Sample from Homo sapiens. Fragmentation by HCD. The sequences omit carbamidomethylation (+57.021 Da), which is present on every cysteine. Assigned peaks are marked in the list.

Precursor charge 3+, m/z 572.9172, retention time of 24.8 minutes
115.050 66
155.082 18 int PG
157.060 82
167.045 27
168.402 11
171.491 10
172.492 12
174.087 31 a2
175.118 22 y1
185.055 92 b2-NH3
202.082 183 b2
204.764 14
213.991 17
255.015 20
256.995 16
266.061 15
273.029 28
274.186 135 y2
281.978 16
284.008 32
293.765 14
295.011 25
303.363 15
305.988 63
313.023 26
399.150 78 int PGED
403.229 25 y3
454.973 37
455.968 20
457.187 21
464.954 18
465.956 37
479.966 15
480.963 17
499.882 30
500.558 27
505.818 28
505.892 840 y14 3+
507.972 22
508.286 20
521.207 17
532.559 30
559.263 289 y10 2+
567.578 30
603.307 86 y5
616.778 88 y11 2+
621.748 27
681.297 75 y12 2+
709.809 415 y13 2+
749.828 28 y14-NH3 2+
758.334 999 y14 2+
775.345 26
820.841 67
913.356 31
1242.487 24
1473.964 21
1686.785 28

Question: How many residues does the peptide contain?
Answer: 16 residues in total.

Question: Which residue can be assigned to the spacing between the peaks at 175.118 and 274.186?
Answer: A residue mass of 99.068, that of valine (V), matches the observed gap of 99.068.

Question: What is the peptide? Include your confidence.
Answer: SNPGEDARDGDAEEVR 99%